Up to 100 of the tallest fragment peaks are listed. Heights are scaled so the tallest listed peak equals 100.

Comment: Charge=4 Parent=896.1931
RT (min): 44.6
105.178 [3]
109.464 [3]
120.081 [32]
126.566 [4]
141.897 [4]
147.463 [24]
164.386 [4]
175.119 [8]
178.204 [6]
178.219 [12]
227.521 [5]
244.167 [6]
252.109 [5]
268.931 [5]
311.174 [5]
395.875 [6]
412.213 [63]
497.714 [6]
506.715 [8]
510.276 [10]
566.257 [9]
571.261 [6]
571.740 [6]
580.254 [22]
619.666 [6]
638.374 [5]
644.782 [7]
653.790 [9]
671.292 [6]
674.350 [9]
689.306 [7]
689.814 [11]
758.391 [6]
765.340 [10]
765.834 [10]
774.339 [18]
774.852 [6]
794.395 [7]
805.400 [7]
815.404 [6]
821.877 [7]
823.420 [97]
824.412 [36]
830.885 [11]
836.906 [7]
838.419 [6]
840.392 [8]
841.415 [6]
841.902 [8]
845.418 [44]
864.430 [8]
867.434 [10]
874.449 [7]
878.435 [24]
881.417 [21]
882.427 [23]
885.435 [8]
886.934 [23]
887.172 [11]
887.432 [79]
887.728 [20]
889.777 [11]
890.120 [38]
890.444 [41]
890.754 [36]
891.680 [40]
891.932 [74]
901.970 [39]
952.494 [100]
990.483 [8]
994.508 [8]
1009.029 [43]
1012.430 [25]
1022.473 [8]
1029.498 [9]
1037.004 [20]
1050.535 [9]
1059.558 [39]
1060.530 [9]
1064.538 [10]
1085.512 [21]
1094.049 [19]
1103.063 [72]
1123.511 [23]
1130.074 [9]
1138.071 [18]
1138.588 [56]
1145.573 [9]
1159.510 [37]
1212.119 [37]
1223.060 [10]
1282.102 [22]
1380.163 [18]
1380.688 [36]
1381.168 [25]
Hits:
1) NHEGGLSTSEFFASTLTLDNLGRDPVPANQTHR: highly likely
Calculated monoisotopic mass: 3580.7295 Da; Error: +3.9 ppm; Share of listed intensity explained: 64%; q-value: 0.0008; Precursor neutral mass: 3580.743 Da
Interpreted peaks:
120.081 → imm. F
175.119 → y1
252.109 → b2
412.213 → y7++
497.714 → b10-H2O++
506.715 → b10++
510.276 → y9++
571.261 → b11-H2O++
571.740 → b11-NH3++
580.254 → b11++
644.782 → b12-H2O++
653.790 → b12++
674.350 → y12++
689.306 → b13++
689.814 → b13++ 13C
774.339 → b15-H2O++
774.852 → b15-H2O++ 13C
805.400 → y7-H2O
823.420 → y7
824.412 → y7 13C
830.885 → b16-H2O++
836.906 → y15-NH3++
845.418 → y15++
881.417 → b17-H2O++
887.432 → b25+++
891.680 → p-H2O++++
891.932 → p-NH3++++
901.970 → y16++
952.494 → y17++
1009.029 → y18++
1012.430 → b10
1050.535 → y19-H2O++
1059.558 → y19++
1094.049 → y20-H2O++
1103.063 → y20++
1130.074 → y21-NH3++
1138.588 → y21++
1159.510 → b11
1212.119 → y22++
1282.102 → b24++
1380.163 → b26++

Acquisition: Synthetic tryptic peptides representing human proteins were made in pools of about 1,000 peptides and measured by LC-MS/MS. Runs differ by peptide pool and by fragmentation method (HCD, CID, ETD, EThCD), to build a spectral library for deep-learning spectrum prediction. Sample details: run type: standard; material: synthetic tryptic peptide pool. The peptide ions were fragmented by HCD; the mass spectrometer was Orbitrap Fusion ETD. The peptides are synthetic standards.